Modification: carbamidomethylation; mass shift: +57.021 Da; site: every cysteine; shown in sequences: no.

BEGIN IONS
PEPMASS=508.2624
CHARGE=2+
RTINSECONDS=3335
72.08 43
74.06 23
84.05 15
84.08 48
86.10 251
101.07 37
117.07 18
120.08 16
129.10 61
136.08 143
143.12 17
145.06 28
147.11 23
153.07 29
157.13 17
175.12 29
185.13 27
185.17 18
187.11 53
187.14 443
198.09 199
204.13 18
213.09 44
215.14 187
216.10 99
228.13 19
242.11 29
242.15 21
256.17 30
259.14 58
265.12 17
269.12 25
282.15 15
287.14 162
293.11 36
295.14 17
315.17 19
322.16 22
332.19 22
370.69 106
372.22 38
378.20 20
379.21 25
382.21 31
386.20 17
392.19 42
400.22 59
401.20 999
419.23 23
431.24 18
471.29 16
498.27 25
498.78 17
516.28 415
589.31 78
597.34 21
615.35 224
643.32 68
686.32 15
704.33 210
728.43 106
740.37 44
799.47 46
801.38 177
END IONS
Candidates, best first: {"TLPN(+0.98)GGNVSR": "45%", "something unlisted": "55%"}
Fragment assignments: 175.12 = y1, 589.31 = y6, 704.33 = y7, 801.38 = y8, 401.20 = y8^2, 215.14 = b2, 686.32 = y7-H2O, 392.19 = y8-H2O^2, 74.06 = a1, 187.14 = a2, 187.11 = int(VS), 213.09 = int(PN(+0.98)), 72.08 = imm(V), 86.10 = imm(L/I)

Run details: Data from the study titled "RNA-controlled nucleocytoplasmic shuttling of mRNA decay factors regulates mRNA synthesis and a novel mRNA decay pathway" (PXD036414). Source organism: Saccharomyces cerevisiae. Sample conditions: treatment: anti-FLAG pull-down (bait Xrn1-FLAG); extract: SDS-PAGE in-gel tryptic digest. The proteins had been digested by trypsin. Acquired on Q Exactive with HCD.